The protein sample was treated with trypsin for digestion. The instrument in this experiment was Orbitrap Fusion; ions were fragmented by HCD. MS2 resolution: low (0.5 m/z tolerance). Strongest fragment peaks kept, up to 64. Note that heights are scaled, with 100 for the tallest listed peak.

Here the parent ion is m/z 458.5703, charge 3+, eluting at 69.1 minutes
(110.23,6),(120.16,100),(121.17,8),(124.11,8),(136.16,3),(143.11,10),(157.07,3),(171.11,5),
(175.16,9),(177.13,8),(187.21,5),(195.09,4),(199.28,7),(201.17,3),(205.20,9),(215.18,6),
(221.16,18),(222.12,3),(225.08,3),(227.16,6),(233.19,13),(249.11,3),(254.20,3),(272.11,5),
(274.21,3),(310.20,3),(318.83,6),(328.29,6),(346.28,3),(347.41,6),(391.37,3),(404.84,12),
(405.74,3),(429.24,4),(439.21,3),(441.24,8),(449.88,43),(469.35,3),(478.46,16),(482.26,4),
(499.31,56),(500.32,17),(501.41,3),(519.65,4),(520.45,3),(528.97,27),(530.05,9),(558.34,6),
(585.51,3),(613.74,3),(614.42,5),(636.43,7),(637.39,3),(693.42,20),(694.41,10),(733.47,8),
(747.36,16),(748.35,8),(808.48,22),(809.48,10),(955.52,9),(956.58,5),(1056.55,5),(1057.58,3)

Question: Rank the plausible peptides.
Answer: FGITFDGHPNLR (firm, 99%)

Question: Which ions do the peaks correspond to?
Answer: {"y1": 175.16, "y4": 499.31, "y5": 636.43, "y6": 693.42, "y7": 808.48, "y7 2+": 404.84, "y8": 955.52, "y8 2+": 478.46, "y9": 1056.55, "y9 2+": 528.97, "y10 2+": 585.51, "b2": 205.20, "y4-NH3": 482.26, "b2-H2O": 187.21, "a2": 177.13, "Imm-H": 110.23, "Imm-F": 120.16, "y4 isotope": 500.32, "y5 isotope": 637.39, "y6 isotope": 694.41, "y7 isotope": 809.48, "y8 isotope": 956.58, "y9 isotope": 1057.58}

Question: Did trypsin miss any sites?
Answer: Missed cleavages: none.

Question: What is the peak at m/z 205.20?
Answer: Ion b2 is the peak at m/z 205.20: the first 2 residues (FG), charge 1+.

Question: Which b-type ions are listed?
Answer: b2.